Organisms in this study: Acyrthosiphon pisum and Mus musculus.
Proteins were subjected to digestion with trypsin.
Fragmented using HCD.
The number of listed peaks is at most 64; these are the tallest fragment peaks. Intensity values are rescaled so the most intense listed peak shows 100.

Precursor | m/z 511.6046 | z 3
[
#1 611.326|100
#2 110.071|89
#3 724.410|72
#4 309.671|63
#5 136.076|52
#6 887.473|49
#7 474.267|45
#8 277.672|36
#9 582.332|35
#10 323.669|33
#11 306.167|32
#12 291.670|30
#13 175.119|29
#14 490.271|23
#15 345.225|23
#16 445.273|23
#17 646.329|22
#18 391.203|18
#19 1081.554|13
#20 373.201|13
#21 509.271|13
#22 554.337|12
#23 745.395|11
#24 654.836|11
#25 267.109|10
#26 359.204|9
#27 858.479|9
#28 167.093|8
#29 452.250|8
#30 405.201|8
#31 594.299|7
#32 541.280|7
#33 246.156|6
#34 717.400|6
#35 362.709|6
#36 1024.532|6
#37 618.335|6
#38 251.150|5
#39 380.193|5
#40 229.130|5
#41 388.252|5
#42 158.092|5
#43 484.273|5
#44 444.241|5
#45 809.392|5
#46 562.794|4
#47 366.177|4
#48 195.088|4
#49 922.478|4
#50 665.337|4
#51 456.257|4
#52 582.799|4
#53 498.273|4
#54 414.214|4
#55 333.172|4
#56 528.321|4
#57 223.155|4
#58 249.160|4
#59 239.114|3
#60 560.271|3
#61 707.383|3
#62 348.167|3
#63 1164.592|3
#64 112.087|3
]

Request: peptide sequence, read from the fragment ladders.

The precursor at m/z 511.6046, charge 3+, has a neutral mass of 1531.792 Da.

Beginning at water plus a proton (19.018), read the y ions from the C-terminus:
y1 175.119: +156.101 = R
y2 246.156: +71.037 = A
y3 345.225: +99.069 = V
y4 474.267: +129.042 = E
y5 611.326: +137.059 = H
y6 724.410: +113.084 = L/I
y7 887.473: +163.063 = Y
y8 1024.532: +137.059 = H
y9 1081.554: +57.022 = G
Final y -> MH+: 451.25 = M(+15.99) with the terminal +304.21

Starting from a proton (1.007), the b series reads from the N-terminus:
b1 452.250: +451.243 = M(+15.99) with the terminal +304.21
b2 509.271: +57.021 = G
b3 646.329: +137.058 = H
b4 809.392: +163.063 = Y
b5 922.478: +113.086 = L/I

matched_peptide = (+304.21)-M(+15.99)GHYLHEVAR; calculated_mass = 1531.789 Da. Telling L from I takes more than these masses.

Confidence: confident
Matched peaks:
imm H: 110.07
imm R-17: 112.09
imm Y: 136.08
y1-17: 158.09
internal-GH-28: 167.09
y1: 175.12
internal-GH: 195.09
internal-LH-28: 223.16
y2-17: 229.13
internal-HE-28: 239.11
y2: 246.16
internal-LH: 251.15
internal-HE: 267.11
y5^2: 306.17
b3^2: 323.67
y3: 345.23
internal-HEV-18: 348.17
y6^2: 362.71
internal-HEV: 366.18
internal-LHE: 380.19
b4^2: 405.20
internal-HYL: 414.21
y7^2: 444.24
b2-64: 445.27
b1: 452.25
y4-18: 456.26
y4: 474.27
precursor-64^3: 490.27
b2: 509.27
y9^2: 541.28
b3-64: 582.33
y5-17: 594.30
y5: 611.33
a3: 618.34
b3: 646.33
y6-17: 707.38
y6: 724.41
b4-64: 745.40
b4: 809.39
b5-64: 858.48
y7: 887.47
b5: 922.48
y8: 1024.53
y9: 1081.55